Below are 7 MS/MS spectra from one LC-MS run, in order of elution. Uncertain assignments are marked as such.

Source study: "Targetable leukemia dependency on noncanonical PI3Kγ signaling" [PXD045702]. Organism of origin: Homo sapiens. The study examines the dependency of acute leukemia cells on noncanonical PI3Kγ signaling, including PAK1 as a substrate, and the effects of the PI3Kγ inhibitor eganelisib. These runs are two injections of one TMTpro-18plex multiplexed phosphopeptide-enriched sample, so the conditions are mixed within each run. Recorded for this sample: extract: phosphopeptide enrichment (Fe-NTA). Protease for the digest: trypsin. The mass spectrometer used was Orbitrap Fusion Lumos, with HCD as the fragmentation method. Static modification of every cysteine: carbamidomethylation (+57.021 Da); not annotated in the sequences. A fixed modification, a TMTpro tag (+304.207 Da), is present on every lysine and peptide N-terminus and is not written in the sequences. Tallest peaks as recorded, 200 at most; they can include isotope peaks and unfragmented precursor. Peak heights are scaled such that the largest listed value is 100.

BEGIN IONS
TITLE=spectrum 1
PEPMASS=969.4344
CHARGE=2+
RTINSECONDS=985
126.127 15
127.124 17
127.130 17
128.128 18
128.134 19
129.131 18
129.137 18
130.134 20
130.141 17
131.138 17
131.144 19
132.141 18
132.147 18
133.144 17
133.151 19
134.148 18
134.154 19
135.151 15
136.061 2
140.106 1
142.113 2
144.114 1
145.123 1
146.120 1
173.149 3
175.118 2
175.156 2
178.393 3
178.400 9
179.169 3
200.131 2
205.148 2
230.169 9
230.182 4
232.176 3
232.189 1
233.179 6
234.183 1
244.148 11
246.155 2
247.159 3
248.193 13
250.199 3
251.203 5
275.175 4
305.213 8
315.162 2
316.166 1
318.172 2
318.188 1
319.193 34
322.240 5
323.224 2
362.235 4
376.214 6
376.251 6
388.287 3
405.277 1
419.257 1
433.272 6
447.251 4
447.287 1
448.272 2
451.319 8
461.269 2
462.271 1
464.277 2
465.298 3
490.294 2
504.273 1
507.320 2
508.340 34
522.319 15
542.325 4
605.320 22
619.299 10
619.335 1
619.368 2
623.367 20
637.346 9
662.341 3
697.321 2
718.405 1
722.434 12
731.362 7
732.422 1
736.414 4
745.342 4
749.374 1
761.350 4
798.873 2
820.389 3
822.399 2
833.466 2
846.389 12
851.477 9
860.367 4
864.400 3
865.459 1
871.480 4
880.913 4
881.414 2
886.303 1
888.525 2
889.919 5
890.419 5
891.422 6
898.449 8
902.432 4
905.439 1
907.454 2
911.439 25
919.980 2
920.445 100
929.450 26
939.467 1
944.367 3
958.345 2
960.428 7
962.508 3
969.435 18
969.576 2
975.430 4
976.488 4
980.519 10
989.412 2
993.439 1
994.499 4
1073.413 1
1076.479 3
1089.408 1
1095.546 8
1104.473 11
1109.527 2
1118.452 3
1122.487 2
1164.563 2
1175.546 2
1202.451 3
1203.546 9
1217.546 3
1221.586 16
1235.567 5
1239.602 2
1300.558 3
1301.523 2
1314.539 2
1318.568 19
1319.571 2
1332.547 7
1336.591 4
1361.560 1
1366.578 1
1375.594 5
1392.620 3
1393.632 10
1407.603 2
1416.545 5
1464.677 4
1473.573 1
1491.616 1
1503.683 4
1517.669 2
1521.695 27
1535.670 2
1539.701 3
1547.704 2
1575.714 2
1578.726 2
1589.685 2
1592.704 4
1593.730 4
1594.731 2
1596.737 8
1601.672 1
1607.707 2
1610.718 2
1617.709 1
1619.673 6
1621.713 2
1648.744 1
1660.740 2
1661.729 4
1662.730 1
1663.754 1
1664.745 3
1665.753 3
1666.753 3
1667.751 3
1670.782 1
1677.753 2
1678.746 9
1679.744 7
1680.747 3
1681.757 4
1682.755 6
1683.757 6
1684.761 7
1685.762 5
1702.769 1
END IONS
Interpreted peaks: none
Matches: unidentified

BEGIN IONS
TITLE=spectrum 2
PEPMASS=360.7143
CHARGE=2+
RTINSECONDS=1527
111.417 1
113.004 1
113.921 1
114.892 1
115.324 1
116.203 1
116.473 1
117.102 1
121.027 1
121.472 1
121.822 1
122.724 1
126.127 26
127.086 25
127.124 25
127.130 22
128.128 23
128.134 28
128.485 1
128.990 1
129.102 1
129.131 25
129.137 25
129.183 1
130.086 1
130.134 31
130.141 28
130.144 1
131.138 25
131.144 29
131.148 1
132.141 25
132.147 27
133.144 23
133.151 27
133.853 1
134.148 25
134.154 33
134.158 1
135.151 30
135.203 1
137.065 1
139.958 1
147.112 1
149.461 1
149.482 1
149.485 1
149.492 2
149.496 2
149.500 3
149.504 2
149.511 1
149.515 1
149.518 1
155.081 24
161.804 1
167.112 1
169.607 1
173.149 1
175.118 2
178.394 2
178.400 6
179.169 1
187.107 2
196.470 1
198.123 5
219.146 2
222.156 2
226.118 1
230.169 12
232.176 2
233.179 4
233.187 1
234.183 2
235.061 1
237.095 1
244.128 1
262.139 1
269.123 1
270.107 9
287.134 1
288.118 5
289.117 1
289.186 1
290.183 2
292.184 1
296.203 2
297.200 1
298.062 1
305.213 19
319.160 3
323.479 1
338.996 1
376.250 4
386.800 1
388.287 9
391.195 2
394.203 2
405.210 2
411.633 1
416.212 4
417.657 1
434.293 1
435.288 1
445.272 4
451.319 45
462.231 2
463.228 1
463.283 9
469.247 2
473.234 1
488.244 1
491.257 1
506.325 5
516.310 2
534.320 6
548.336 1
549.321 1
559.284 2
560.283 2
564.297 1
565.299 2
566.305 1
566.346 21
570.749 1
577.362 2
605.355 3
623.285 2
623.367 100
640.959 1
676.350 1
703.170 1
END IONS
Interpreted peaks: none
Matches: not identified

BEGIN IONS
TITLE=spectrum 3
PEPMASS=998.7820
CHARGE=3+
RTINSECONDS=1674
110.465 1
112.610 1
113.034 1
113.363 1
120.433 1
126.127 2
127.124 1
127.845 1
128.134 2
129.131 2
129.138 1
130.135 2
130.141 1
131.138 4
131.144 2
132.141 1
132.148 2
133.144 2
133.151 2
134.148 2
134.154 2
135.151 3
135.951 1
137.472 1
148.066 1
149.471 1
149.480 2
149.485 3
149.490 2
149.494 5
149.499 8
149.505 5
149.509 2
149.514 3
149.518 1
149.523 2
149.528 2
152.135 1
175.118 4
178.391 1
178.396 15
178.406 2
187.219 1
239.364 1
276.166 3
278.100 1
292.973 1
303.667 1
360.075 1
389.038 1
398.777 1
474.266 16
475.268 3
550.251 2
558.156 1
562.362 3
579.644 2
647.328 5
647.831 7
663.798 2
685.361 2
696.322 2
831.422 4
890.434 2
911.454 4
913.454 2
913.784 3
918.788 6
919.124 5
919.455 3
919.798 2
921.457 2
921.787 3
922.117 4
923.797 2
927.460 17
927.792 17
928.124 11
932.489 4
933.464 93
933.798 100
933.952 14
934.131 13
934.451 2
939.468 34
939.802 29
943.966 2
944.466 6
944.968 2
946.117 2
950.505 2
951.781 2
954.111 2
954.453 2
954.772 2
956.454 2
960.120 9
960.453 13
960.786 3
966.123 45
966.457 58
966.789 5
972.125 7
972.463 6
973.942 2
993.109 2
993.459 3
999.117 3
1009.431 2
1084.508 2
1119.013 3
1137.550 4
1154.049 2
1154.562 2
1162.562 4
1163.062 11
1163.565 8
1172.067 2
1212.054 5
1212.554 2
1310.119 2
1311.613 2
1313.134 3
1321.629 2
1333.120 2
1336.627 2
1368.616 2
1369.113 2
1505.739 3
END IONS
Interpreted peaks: none
Matches: unknown

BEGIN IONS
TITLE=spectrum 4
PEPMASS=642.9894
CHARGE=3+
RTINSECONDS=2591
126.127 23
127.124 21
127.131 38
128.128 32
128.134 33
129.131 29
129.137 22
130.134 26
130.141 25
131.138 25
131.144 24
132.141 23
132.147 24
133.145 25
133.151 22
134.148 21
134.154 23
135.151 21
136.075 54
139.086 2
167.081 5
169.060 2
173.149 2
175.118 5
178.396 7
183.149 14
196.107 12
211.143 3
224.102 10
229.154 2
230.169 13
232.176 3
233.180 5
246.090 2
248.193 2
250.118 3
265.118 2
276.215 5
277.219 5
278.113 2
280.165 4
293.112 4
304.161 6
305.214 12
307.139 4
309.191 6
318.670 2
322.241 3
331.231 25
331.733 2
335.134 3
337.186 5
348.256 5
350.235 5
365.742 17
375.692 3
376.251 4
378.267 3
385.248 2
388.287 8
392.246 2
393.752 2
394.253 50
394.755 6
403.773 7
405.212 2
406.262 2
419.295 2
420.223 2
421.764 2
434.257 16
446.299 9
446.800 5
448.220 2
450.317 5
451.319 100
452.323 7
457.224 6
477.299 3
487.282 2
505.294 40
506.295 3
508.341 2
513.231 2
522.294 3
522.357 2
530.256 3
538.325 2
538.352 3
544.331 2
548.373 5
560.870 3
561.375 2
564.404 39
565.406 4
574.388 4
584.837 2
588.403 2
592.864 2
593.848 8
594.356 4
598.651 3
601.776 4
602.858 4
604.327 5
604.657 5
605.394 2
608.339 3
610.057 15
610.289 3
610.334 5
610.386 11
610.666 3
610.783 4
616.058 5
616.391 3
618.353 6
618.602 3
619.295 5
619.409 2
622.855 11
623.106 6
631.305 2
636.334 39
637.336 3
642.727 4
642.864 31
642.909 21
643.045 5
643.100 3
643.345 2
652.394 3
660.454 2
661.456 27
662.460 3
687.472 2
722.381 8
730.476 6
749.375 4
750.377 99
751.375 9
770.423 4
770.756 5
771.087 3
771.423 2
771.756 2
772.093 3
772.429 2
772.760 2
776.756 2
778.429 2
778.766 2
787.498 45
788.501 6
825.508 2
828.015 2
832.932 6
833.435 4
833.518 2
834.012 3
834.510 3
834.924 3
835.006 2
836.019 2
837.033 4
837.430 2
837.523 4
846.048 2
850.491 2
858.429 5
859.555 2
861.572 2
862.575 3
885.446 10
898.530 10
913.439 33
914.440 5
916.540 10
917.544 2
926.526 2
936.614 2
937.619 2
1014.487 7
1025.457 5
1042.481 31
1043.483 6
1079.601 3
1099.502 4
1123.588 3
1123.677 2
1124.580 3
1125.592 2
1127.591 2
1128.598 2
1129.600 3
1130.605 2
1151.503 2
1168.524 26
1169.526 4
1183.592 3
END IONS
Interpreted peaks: none
Matches: unassigned

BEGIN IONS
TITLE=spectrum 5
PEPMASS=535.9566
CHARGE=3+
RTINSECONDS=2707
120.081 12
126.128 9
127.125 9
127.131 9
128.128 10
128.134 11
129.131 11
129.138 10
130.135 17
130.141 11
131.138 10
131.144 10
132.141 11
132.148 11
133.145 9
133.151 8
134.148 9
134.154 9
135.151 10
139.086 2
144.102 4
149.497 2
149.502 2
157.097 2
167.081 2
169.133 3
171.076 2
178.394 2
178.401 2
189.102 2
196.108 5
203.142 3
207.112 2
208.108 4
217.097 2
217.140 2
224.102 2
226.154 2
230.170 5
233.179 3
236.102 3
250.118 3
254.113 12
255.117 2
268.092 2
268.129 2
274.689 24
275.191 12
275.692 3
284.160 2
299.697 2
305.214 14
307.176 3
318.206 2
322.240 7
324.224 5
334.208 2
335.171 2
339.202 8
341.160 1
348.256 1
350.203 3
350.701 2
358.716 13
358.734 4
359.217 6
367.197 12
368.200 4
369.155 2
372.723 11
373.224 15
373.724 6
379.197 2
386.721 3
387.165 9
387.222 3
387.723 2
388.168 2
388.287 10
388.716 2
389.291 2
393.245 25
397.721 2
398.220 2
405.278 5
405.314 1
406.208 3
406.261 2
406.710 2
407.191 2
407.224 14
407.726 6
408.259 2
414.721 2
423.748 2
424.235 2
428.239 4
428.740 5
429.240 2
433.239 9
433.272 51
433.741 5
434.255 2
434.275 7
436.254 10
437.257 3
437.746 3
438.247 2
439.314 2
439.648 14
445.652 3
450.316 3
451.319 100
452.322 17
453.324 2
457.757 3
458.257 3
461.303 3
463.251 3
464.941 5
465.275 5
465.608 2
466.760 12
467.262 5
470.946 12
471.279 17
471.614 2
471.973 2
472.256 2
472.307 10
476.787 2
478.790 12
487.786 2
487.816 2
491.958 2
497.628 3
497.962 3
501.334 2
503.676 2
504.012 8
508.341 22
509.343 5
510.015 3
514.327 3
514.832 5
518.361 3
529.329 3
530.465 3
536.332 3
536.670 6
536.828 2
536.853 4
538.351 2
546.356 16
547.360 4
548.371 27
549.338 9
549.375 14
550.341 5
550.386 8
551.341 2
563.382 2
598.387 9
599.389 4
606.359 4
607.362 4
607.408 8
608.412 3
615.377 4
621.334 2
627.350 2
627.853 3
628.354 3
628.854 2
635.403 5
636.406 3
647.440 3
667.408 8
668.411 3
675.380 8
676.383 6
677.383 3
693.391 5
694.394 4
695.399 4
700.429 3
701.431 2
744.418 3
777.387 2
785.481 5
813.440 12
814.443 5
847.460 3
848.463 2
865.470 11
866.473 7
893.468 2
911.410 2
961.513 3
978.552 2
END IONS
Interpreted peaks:
ion	m/z
y1 +K	451.319
y2 +P	548.371
y2++	274.689
y3 +S	635.403
y3++	318.206
b1 +M	436.254
b2 +L	549.338
b3 +G	606.359
b4 +S	693.391
b4-H2O	675.380
a1	408.259
tag ion	305.214
reporter ion	126.128
reporter ion	127.125
reporter ion	127.131
reporter ion	128.128
reporter ion	128.134
reporter ion	129.131
reporter ion	129.138
reporter ion	130.135
reporter ion	130.141
reporter ion	131.138
reporter ion	131.144
reporter ion	132.141
reporter ion	132.148
reporter ion	133.145
reporter ion	133.151
reporter ion	134.148
reporter ion	134.154
reporter ion	135.151
y2++ isotope	275.191
y2++ 2nd isotope	275.692
b1 isotope	437.257
y1 isotope	452.322
y1 2nd isotope	453.324
y2 isotope	549.375
b2 isotope	550.341
b2 2nd isotope	551.341
y3 isotope	636.406
b4-H2O isotope	676.383
b4-H2O 2nd isotope	677.383
b4 isotope	694.394
Matches:
  MLGSPT(+79.97)SPK: more likely than not, 80%

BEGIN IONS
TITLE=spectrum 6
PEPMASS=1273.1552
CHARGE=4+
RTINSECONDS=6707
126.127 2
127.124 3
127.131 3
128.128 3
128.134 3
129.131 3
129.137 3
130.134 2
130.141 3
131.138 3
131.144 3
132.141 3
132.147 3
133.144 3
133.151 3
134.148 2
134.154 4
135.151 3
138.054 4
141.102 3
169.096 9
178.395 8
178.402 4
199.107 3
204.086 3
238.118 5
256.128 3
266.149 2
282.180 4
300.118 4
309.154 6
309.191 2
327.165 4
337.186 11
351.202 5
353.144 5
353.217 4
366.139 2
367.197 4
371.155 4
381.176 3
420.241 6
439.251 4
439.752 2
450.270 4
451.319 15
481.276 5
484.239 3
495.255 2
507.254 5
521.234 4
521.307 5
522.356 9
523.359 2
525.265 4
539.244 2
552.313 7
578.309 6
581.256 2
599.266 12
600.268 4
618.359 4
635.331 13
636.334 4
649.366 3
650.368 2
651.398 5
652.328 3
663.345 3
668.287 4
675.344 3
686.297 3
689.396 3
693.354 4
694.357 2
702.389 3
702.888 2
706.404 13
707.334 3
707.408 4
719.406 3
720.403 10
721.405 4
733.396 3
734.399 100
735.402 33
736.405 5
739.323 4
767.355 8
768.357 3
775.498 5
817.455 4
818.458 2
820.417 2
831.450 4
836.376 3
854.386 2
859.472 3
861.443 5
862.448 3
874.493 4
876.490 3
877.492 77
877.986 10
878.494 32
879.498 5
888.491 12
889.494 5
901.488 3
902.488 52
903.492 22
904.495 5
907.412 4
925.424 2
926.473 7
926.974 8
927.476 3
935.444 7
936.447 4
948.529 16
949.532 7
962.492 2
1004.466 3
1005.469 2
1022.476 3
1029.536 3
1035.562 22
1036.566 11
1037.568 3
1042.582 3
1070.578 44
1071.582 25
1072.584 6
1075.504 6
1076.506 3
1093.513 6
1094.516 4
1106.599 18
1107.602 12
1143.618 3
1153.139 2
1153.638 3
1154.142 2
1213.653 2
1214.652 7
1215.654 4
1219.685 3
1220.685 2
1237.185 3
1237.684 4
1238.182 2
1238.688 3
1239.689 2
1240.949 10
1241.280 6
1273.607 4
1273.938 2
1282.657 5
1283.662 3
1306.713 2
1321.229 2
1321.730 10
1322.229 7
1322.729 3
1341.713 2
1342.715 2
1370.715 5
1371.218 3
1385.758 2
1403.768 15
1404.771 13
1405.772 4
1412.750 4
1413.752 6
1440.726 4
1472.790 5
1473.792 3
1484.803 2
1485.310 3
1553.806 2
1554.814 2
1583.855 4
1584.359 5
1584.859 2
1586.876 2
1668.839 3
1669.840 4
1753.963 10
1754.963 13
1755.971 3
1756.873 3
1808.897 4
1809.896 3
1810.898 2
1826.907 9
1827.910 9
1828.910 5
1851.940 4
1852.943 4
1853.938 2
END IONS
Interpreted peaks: none
Matches: no confident match

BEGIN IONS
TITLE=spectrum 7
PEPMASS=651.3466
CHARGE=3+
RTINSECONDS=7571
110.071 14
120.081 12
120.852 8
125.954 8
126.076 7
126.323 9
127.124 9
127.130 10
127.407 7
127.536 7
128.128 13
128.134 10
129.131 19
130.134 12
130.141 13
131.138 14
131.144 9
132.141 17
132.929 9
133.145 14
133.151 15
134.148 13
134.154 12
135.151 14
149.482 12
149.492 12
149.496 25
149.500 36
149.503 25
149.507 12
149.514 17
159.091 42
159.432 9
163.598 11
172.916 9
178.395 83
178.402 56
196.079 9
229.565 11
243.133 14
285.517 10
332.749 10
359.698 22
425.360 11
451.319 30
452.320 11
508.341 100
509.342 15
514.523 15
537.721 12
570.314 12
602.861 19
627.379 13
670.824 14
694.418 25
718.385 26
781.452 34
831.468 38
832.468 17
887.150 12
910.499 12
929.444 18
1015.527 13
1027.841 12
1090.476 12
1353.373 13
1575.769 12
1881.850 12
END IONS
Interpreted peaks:
ion	m/z
y1 +K	451.319
y2 +G	508.341
y3 +W	694.418
y4 +S	781.452
y5 +E	910.499
b5	929.444
b4-H3PO4	718.385
b5-H3PO4	831.468
immonium W	159.091
reporter ion	127.124
reporter ion	127.130
reporter ion	128.128
reporter ion	128.134
reporter ion	129.131
reporter ion	130.134
reporter ion	130.141
reporter ion	131.138
reporter ion	131.144
reporter ion	132.141
reporter ion	133.145
reporter ion	133.151
reporter ion	134.148
reporter ion	134.154
reporter ion	135.151
y1 isotope	452.320
y2 isotope	509.342
b5-H3PO4 isotope	832.468
Matches:
  IAS(+79.97)CLLESWGK: highly likely, 95%
Modified residues: phosphorylation on S3 | Error: +2.3 ppm